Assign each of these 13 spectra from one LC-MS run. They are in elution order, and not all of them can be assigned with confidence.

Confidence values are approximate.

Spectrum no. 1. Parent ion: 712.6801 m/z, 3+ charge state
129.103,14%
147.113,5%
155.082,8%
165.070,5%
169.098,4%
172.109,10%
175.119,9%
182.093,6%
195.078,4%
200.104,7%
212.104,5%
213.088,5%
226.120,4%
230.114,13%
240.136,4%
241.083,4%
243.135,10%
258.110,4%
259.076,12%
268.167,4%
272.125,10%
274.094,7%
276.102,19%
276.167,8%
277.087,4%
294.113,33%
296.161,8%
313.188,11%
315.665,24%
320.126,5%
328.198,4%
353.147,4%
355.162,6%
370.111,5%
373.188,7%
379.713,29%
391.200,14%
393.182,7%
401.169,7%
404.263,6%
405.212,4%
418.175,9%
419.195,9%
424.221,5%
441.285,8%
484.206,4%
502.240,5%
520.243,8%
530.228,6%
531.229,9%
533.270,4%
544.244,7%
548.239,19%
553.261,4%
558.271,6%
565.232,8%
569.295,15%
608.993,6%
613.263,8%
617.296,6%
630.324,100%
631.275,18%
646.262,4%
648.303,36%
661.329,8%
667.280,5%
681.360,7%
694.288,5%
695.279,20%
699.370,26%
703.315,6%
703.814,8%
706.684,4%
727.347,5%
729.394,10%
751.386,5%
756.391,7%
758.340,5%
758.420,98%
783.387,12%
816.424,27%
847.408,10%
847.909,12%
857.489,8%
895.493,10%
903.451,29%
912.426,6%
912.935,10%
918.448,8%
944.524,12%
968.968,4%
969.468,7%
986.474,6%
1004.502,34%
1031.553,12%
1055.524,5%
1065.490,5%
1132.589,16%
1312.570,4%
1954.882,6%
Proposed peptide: KQALEEGM[Oxidation]TQTSSVPQETR (99%)
Fragment matches: 175.119 [y(1)], 240.136 [b(2)-NH3], 276.167 [y(2)], 313.188 [QAL internal], 315.665 [y(5)++], 328.198 [b(3)], 355.162 [PQE internal], 405.212 [y(3)], 441.285 [b(4)], 533.270 [y(4)], 558.271 [y(10)-NH3++], 617.296 [b(11)++], 630.324 [y(5)], 681.360 [b(6)-H2O], 699.370 [b(6)], 706.684 [prec-H2O+++], 729.394 [y(6)], 756.391 [b(7)], 816.424 [y(7)], 903.451 [y(8)], 986.474 [b(9)-H2O], 1004.502 [y(9)]

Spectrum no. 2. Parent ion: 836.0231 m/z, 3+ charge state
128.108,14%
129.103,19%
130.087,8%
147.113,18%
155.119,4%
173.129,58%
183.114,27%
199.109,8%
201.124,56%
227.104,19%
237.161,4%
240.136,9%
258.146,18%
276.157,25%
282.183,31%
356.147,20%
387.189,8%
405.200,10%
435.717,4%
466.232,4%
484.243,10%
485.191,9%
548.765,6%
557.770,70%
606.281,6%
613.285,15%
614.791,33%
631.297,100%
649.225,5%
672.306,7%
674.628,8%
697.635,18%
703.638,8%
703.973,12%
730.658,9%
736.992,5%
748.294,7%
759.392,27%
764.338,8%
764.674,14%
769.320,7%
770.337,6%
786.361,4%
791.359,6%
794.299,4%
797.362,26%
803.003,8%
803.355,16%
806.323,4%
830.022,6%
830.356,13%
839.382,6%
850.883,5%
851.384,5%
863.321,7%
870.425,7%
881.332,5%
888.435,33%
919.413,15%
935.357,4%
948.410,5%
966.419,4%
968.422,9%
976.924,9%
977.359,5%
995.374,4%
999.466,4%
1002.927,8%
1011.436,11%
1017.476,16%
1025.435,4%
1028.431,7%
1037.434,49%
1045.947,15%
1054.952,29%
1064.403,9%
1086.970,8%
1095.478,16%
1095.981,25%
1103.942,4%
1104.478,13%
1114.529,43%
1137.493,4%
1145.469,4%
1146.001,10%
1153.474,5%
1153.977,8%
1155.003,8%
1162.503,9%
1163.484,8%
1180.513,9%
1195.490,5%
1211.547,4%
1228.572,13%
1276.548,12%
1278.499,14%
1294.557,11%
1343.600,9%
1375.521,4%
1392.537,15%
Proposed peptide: VTVSS[Phospho]DHEEVDNPEEKPEEEK (90%) or VTVS[Phospho]SDHEEVDNPEEKPEEEK (10%)
Positional isomers that this scan does not fully resolve.
Fragment matches for the first candidate: 129.103 [y(1)-H2O], 130.087 [y(1)-NH3], 147.113 [y(1)], 173.129 [a(2)], 183.114 [b(2)-H2O], 199.109 [PE-CO internal], 201.124 [b(2)], 227.104 [PE internal], 258.146 [y(2)-H2O], 276.157 [y(2)], 282.183 [b(3)-H2O], 356.147 [PEE internal], 387.189 [y(3)-H2O], 405.200 [y(3)], 435.717 [y(7)-H2O++], 484.243 [PEEK internal], 485.191 [PEEE internal], 548.765 [y(9)-H2O++], 557.770 [y(9)++], 606.281 [y(10)-NH3++], 613.285 [y(5)-H2O], 614.791 [y(10)++], 631.297 [y(5)], 672.306 [y(11)++], 759.392 [y(6)], 769.320 [y(19)+++], 786.361 [y(13)++], 803.003 [y(20)+++], 830.022 [prec-H2O+++], 830.356 [prec-NH3+++], 850.883 [y(14)++], 851.384 [y(14)++ iso1], 870.425 [y(7)-H2O], 888.435 [y(7)], 919.413 [y(15)++], 935.357 [b(8)], 966.419 [b(9)-H3PO4], 968.422 [y(16)-NH3++], 976.924 [y(16)++], 999.466 [y(8)-H2O], 1011.436 [y(17)-H3PO4++], 1017.476 [y(8)], 1054.952 [y(18)-H3PO4++], 1064.403 [b(9)], 1103.942 [y(18)++], 1104.478 [y(19)-H3PO4++], 1114.529 [y(9)], 1153.474 [y(19)++], 1153.977 [y(19)++ iso1], 1155.003 [y(20)-H3PO4++], 1180.513 [b(11)-H3PO4], 1195.490 [y(20)-NH3++], 1211.547 [y(10)-NH3], 1228.572 [y(10)], 1278.499 [b(11)], 1294.557 [b(12)-H3PO4], 1343.600 [y(11)], 1375.521 [b(12)-NH3], 1392.537 [b(12)]

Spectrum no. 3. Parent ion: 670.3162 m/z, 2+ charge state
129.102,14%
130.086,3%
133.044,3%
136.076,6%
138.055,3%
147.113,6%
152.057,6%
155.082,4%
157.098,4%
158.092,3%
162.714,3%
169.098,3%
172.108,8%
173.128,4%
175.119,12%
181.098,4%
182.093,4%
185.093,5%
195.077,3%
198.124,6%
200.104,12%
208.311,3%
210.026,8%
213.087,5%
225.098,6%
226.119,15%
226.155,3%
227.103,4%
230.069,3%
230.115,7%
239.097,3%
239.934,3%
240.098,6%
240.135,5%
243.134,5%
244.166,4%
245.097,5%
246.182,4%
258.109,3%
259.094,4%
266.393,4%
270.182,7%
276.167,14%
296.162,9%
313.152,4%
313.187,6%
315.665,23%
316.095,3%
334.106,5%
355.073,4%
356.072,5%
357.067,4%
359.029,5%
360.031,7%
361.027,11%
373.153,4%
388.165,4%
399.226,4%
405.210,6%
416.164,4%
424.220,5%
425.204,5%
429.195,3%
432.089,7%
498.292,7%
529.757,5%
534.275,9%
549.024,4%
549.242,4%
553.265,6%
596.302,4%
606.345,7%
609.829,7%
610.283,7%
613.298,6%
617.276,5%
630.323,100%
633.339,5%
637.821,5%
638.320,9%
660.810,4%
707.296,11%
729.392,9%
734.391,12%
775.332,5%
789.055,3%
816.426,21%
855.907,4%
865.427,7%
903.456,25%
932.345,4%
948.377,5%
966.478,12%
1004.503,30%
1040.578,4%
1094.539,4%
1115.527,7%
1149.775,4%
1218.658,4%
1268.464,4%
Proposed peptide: M[Oxidation]PQTMTVC[Carbamidomethyl]QVK picked at isotope +1 (90%)
Fragment matches: 129.102 [y(1)-H2O], 130.086 [y(1)-NH3], 133.044 [Imm-C(cam)], 147.113 [y(1)], 181.098 [b(2)-CH4SO], 245.097 [b(2)], 246.182 [y(2)], 373.153 [b(3)], 534.275 [y(4)], 596.302 [y(10)++], 633.339 [y(5)], 637.821 [prec-CH4SO++], 638.320 [prec-CH4SO++ iso1], 660.810 [prec-H2O++], 734.391 [y(6)], 865.427 [y(7)], 948.377 [b(8)-NH3], 966.478 [y(8)], 1094.539 [y(9)]

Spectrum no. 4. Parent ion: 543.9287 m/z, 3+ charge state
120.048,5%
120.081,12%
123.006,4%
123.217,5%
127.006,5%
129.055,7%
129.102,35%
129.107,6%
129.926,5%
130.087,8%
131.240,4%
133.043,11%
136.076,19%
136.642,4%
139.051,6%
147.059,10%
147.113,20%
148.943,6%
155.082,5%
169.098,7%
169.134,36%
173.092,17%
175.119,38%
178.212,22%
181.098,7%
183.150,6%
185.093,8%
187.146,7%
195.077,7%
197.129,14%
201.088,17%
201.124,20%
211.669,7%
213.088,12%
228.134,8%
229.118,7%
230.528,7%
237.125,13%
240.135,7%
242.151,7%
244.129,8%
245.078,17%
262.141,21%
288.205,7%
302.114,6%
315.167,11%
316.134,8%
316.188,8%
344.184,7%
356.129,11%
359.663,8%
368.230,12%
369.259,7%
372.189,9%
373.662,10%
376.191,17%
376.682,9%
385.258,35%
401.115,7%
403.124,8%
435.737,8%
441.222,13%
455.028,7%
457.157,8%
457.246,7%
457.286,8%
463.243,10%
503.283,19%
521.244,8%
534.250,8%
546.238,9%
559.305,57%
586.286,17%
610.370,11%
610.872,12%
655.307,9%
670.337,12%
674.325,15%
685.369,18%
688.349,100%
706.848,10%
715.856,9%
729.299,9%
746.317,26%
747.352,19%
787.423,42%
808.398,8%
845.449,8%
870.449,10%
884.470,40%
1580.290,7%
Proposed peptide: AEKQEC[Carbamidomethyl]PVEC[Propionamide]PLR (90%)
Fragment matches: 133.043 [Imm-C(cam)], 173.092 [a(2)], 175.119 [y(1)], 201.088 [b(2)], 288.205 [y(2)], 368.230 [y(3)-NH3], 373.662 [b(6)++], 385.258 [y(3)], 457.246 [b(4)], 546.238 [KQEC[Carbamidomethyl] internal], 559.305 [y(4)], 586.286 [b(5)], 670.337 [y(5)-H2O], 688.349 [y(5)], 746.317 [b(6)], 787.423 [y(6)], 884.470 [y(7)]

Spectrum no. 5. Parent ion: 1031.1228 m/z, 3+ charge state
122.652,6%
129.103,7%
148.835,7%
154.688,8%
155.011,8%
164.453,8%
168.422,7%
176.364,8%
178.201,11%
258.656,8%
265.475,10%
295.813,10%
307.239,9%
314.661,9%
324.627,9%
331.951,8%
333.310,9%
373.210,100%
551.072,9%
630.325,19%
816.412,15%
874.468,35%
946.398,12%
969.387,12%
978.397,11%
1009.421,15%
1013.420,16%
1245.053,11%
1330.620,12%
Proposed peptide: KELEMEQQNEASEENNDQQSQEVPEK picked at isotope +1 (60%) or none of these (40%)
Fragment matches: 129.103 [y(1)-H2O], 373.210 [y(3)], 816.412 [y(7)], 1330.620 [b(11)]

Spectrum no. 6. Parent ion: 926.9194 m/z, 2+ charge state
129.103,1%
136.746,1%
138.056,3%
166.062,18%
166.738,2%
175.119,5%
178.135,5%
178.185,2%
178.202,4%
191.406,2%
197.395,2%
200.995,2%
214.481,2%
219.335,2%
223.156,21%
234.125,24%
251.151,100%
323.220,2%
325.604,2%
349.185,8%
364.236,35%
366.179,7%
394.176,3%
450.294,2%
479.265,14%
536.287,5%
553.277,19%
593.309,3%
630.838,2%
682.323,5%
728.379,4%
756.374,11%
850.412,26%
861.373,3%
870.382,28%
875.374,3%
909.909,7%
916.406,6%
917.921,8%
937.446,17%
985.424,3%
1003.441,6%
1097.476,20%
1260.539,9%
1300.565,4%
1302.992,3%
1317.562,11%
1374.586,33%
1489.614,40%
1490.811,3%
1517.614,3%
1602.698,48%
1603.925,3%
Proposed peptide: LHLDGGYC[Carbamidomethyl]SPAEGFSSR (99%)
Fragment matches: 175.119 [y(1)], 223.156 [a(2)], 251.151 [b(2)], 349.185 [y(3)], 364.236 [b(3)], 366.179 [HLD internal], 479.265 [b(4)], 536.287 [b(5)], 553.277 [y(5)], 593.309 [b(6)], 682.323 [y(6)], 728.379 [a(7)], 756.374 [b(7)], 850.412 [y(8)], 861.373 [y(16)-H2O++], 870.382 [y(16)++], 916.406 [b(8)], 917.921 [prec-H2O++], 937.446 [y(9)], 985.424 [b(9)-H2O], 1003.441 [b(9)], 1097.476 [y(10)], 1260.539 [y(11)], 1300.565 [b(12)], 1317.562 [y(12)], 1374.586 [y(13)], 1489.614 [y(14)], 1602.698 [y(15)]

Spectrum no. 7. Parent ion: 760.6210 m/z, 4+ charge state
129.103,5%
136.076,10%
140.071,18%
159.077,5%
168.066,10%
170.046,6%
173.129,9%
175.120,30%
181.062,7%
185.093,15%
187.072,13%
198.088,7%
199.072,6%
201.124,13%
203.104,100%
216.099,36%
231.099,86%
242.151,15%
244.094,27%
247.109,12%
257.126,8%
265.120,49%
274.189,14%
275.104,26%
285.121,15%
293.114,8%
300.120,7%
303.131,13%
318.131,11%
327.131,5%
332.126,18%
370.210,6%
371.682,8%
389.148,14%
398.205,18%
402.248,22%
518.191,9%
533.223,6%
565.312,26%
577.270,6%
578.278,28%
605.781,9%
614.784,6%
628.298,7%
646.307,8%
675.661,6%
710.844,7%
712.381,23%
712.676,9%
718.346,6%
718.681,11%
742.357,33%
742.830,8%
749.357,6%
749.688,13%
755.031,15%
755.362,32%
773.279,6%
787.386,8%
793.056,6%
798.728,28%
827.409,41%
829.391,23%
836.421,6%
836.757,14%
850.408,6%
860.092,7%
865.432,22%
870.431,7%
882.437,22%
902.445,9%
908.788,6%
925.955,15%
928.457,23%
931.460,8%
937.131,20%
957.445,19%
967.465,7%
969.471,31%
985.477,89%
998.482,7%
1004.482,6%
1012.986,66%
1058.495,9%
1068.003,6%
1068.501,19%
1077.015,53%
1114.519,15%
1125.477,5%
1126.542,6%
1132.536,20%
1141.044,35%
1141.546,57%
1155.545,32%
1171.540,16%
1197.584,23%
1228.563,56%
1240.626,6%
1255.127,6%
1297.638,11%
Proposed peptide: TESQSLLQQSSSPFR[Methyl]GHPTQSPGYSYR (85%) or none of these (15%)
Fragment matches: 136.076 [Imm-Y], 173.129 [SL-CO internal], 175.120 [y(1)], 185.093 [SP internal], 198.088 [SQ-H2O internal], 201.124 [SL internal], 203.104 [a(2)], 216.099 [SQ internal], 231.099 [b(2)], 242.151 [LQ internal], 257.126 [QQ internal], 285.121 [SQS-H2O internal], 300.120 [b(3)-H2O], 303.131 [SQS internal], 318.131 [b(3)], 370.210 [LQQ internal], 371.682 [y(6)++], 533.223 [b(5)], 578.278 [y(10)++], 628.298 [b(6)-H2O], 646.307 [b(6)], 675.661 [y(18)+++], 718.346 [y(19)+++], 718.681 [y(19)+++ iso1], 742.357 [y(6)], 798.728 [y(21)+++], 829.391 [y(7)], 836.421 [y(22)+++], 836.757 [y(22)+++ iso1], 865.432 [y(23)+++], 870.431 [b(8)-NH3], 882.437 [y(15)++], 925.955 [y(16)++], 937.131 [y(25)+++], 957.445 [y(8)], 969.471 [y(17)++], 998.482 [b(9)-NH3], 1004.482 [y(18)-NH3++], 1012.986 [y(18)++], 1058.495 [y(9)], 1068.003 [y(19)-H2O++], 1068.501 [y(19)-NH3++], 1077.015 [y(19)++], 1132.536 [y(20)-NH3++], 1141.044 [y(20)++], 1141.546 [y(20)++ iso1], 1155.545 [y(10)], 1197.584 [y(21)++], 1297.638 [y(23)++]

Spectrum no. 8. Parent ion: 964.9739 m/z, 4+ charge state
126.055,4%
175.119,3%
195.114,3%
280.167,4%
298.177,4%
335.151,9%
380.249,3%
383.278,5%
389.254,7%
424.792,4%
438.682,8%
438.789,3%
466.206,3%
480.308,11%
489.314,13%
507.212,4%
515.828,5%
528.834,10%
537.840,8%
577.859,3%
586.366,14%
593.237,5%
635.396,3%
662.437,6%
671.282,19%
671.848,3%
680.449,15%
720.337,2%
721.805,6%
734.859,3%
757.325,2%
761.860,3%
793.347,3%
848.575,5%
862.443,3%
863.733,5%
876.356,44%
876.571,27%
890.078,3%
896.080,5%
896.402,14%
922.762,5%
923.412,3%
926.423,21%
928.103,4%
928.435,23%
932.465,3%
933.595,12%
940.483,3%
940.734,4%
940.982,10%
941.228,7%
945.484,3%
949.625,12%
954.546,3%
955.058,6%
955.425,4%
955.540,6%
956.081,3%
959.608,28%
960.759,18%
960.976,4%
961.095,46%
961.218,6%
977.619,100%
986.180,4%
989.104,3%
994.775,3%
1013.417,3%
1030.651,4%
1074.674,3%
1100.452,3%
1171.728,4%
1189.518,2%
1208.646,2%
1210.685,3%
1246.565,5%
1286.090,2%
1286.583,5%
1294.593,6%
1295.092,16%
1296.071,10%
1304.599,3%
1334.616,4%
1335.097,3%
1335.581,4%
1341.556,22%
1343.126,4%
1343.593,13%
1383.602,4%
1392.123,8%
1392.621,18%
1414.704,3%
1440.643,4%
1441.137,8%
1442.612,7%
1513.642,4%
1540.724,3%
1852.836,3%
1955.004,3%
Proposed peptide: LLRPLSPVTPPPPNSGSKS[Phospho]PQLATPGSSHPGEEEC[Carbamidomethyl]R (60%) or LLRPLSPVTPPPPNSGS[Phospho]KSPQLATPGSSHPGEEEC[Carbamidomethyl]R (15%) or LLRPLSPVTPPPPNS[Phospho]GSKSPQLATPGSSHPGEEEC[Carbamidomethyl]R (15%)
Positional isomers that this scan does not fully resolve.
Fragment matches for the first candidate: 175.119 [y(1)], 195.114 [PP internal], 280.167 [PLS-H2O internal], 298.177 [PLS internal], 335.151 [y(2)], 380.249 [b(7)-H2O++], 383.278 [b(3)], 389.254 [b(7)++], 438.682 [y(7)++], 438.789 [b(8)++], 466.206 [PGSSH internal], 480.308 [b(9)-H2O++], 489.314 [b(9)++], 507.212 [y(8)++], 528.834 [b(10)-H2O++], 537.840 [b(10)++], 577.859 [b(11)-NH3++], 586.366 [b(11)++], 593.237 [y(4)], 662.437 [b(6)-H2O], 671.282 [y(12)++], 680.449 [b(6)], 721.805 [y(13)++], 757.325 [y(14)++], 793.347 [y(22)+++], 848.575 [a(8)], 876.356 [y(7)], 876.571 [b(8)], 926.423 [y(17)++], 940.483 [prec-H3PO4++++], 940.734 [prec-H3PO4++++ iso1], 940.982 [prec-H3PO4++++ iso2], 941.228 [prec-H3PO4++++ iso3], 949.625 [a(9)], 954.546 [b(19)-H3PO4++], 959.608 [b(9)-H2O], 960.759 [y(27)+++], 961.095 [y(27)+++ iso1], 977.619 [b(9)], 1013.417 [y(8)], 1074.674 [b(10)], 1100.452 [y(9)], 1171.728 [b(11)], 1189.518 [y(22)++], 1294.593 [y(25)-H3PO4++], 1295.092 [y(25)-H3PO4++ iso1], 1341.556 [y(12)], 1343.126 [y(26)-H3PO4++], 1343.593 [y(25)++], 1383.602 [y(26)-NH3++], 1392.123 [y(26)++], 1392.621 [y(26)++ iso1], 1440.643 [y(27)++], 1441.137 [y(27)++ iso1], 1442.612 [y(13)], 1513.642 [y(14)]

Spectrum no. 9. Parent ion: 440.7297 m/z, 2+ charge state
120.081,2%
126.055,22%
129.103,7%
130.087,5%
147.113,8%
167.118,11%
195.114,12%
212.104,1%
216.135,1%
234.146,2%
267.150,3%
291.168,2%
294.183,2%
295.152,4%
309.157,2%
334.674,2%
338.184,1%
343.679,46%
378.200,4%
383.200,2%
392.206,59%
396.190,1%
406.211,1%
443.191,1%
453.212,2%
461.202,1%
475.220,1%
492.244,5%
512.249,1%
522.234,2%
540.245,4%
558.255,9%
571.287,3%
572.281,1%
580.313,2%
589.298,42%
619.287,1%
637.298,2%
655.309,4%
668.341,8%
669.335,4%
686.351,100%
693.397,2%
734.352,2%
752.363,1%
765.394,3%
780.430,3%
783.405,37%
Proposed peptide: PPPPNSGSK (99%)
Fragment matches: 129.103 [y(1)-H2O], 130.087 [y(1)-NH3], 147.113 [y(1)], 167.118 [a(2)], 195.114 [b(2)], 212.104 [PN internal], 216.135 [y(2)-H2O], 234.146 [y(2)], 291.168 [y(3)], 295.152 [y(6)++], 309.157 [PPN internal], 334.674 [y(7)-H2O++], 343.679 [y(7)++], 378.200 [y(4)], 383.200 [y(8)-H2O++], 392.206 [y(8)++], 396.190 [PPNS internal], 406.211 [PPPN internal], 443.191 [PNSGS internal], 453.212 [PPNSG internal], 475.220 [y(5)-NH3], 492.244 [y(5)], 540.245 [PPNSGS internal], 571.287 [y(6)-H2O], 572.281 [b(6)-H2O], 589.298 [y(6)], 668.341 [y(7)-H2O], 686.351 [y(7)], 734.352 [b(8)], 765.394 [y(8)-H2O], 783.405 [y(8)]

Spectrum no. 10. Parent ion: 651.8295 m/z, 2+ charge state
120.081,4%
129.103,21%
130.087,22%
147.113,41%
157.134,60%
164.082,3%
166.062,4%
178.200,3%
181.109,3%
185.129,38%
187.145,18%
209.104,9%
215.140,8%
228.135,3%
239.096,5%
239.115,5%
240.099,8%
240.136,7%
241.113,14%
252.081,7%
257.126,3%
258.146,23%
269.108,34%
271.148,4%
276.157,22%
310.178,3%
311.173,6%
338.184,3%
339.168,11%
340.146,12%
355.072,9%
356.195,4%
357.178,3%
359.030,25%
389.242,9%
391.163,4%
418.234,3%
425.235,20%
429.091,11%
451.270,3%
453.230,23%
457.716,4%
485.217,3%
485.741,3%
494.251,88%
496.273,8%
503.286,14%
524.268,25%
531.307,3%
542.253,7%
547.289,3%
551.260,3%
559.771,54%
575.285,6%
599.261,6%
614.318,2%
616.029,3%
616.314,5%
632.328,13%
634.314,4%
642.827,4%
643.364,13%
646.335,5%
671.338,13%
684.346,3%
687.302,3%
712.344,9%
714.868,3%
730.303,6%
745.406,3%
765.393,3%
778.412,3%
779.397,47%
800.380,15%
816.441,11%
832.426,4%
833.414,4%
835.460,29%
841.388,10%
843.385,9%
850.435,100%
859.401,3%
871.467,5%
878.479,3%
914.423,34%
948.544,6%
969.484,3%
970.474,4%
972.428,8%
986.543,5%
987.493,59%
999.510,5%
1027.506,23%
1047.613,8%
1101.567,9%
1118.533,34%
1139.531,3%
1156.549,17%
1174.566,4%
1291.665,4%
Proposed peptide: AIMHAFENLEK (99%)
Fragment matches: 120.081 [Imm-F], 129.103 [y(1)-H2O], 130.087 [y(1)-NH3], 147.113 [y(1)], 157.134 [a(2)], 181.109 [HA-CO internal], 185.129 [b(2)], 209.104 [HA internal], 228.135 [NL internal], 241.113 [MH-CO internal], 258.146 [y(2)-H2O], 269.108 [MH internal], 276.157 [y(2)], 339.168 [ENL-H2O internal], 340.146 [MHA internal], 357.178 [ENL internal], 389.242 [y(3)], 391.163 [FEN internal], 425.235 [a(4)], 453.230 [b(4)], 457.716 [b(8)++], 485.217 [HAFE internal], 485.741 [y(8)-NH3++], 494.251 [y(8)++], 496.273 [a(5)], 503.286 [y(4)], 524.268 [b(5)], 551.260 [y(9)-NH3++], 559.771 [y(9)++], 614.318 [y(5)-H2O], 616.314 [y(10)++], 632.328 [y(5)], 642.827 [prec-H2O++], 671.338 [b(6)], 779.397 [y(6)], 800.380 [b(7)], 832.426 [y(7)-H2O], 833.414 [y(7)-NH3], 850.435 [y(7)], 914.423 [b(8)], 969.484 [y(8)-H2O], 970.474 [y(8)-NH3], 987.493 [y(8)], 999.510 [a(9)], 1027.506 [b(9)], 1118.533 [y(9)], 1139.531 [b(10)-NH3], 1156.549 [b(10)]

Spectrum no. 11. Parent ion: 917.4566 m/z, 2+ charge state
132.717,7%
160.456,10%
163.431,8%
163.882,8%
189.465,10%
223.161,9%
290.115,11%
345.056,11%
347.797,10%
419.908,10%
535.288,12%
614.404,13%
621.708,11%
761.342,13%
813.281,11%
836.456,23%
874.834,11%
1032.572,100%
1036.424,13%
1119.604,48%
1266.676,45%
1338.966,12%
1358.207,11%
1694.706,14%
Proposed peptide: GYSLM[Oxidation]FSPVTSLTTASR (90%)
Fragment matches: 290.115 [b(3)-H2O], 535.288 [y(5)], 836.456 [y(8)], 1032.572 [y(10)], 1119.604 [y(11)], 1266.676 [y(12)]

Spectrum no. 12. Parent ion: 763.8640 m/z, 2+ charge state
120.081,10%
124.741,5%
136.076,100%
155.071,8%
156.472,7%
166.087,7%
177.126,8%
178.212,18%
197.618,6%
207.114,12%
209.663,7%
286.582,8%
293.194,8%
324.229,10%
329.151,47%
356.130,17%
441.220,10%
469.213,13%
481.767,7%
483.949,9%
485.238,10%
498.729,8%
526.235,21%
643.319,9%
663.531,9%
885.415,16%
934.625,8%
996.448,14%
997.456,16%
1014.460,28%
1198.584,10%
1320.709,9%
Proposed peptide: EPM[Oxidation]IGVNQELAYF (85%) or none of these (15%)
Fragment matches: 120.081 [Imm-F], 136.076 [Imm-Y], 166.087 [y(1)], 329.151 [y(2)], 356.130 [b(3)-H2O], 469.213 [b(4)-H2O], 485.238 [NQEL internal], 526.235 [b(5)-H2O], 643.319 [b(6)], 885.415 [b(8)], 996.448 [b(9)-H2O], 997.456 [b(9)-H2O iso1], 1014.460 [b(9)], 1198.584 [b(11)]

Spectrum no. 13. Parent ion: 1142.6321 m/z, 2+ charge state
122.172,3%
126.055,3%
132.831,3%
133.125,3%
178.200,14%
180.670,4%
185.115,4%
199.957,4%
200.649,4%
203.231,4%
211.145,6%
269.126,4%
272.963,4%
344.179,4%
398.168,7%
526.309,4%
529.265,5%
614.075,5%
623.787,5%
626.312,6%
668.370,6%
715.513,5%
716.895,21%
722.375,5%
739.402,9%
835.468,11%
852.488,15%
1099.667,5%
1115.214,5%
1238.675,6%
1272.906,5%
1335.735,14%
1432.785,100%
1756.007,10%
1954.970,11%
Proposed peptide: NATELPLLPPPPSLPTIGAETR (90%)
Fragment matches: 211.145 [LP internal], 269.126 [b(3)-H2O], 398.168 [b(4)-H2O], 529.265 [b(5)], 626.312 [b(6)], 668.370 [y(13)++], 716.895 [y(14)++], 722.375 [b(7)-NH3], 739.402 [b(7)], 835.468 [b(8)-NH3], 852.488 [b(8)], 1238.675 [y(12)], 1335.735 [y(13)], 1432.785 [y(14)], 1756.007 [y(17)]

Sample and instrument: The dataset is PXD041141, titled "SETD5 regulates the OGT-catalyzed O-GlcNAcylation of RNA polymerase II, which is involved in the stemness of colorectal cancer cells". The sample analysed here came from Homo sapiens. The study asks how SETD5 drives stemness of colorectal cancer cells and whether it mediates OGT-catalyzed O-GlcNAcylation of RNA polymerase II. For mass spectrometry, Flag-tagged SETD5 was expressed in HEK293T cells together with OGT under OGA inhibitor (Thiamet-G) treatment, immunoprecipitated, and gel-digested to map its O-GlcNAcylation sites. Experimental condition: strain: HEK293T; material: cells, anti-FLAG immunoprecipitate (SETD5 gel band); genotype: Flag-SETD5 and OGT overexpression; treatment: Thiamet-G (OGA inhibitor); extract: anti-FLAG immunoprecipitation, in-gel tryptic digest. The enzyme used for digestion was trypsin. Note that the data were acquired on Orbitrap Fusion Lumos with HCD fragmentation.